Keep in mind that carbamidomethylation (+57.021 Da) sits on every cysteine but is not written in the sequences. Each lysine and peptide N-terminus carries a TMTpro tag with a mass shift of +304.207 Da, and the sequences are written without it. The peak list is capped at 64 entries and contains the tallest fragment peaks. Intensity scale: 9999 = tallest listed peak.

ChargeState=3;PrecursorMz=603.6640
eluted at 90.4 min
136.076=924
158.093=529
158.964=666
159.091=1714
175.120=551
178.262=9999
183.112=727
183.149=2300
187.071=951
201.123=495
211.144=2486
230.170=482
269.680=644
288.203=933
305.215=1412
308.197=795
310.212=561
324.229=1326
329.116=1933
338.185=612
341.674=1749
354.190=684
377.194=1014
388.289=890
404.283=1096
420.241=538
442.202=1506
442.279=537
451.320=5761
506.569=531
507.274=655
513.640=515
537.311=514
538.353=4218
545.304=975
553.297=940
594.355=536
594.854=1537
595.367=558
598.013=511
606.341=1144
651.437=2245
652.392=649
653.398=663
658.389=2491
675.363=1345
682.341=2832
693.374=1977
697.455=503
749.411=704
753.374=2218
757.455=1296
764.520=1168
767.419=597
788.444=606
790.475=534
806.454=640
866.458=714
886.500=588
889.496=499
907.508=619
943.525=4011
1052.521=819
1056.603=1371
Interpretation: TM(+15.99)EAIGEVLQELR - 99%
Matched intensity: 25% | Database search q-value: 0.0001 | Protein: Required for excision 1-B domain-containing protein (Rex1bd, Q9CYZ6) | Location: 150-162 | Species: Mus musculus
Marked peaks: y(1)-17 = 158.093 | y(1) = 175.120 | y(2) = 288.203 | whole tag = 305.215 | y(4) = 545.304 | b(2) = 553.297 | y(5) = 658.389 | b(3) = 682.341 | b(4) = 753.374 | y(6) = 757.455 | b(5) = 866.458 | y(7) = 886.500 | y(8) = 943.525 | b(7) = 1052.521 | y(9) = 1056.603
Likely also present: DSVSITWEPPLLDGGSK [z=4] - y(1) = 451.320 | b(2) = 507.274 | y(2) = 538.353 | b(3) = 606.341 | y(4) = 652.392 | b(4) = 693.374 | y(5) = 767.419 | b(5) = 806.454 | b(6) = 907.508

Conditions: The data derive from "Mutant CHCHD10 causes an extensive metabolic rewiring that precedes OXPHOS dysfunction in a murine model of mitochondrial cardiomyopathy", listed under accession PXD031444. The sample under study is from Mus musculus. Sample details: material: heart. The enzyme used for digestion was trypsin. Instrument used: Orbitrap Fusion Lumos. Fragmentation used: HCD.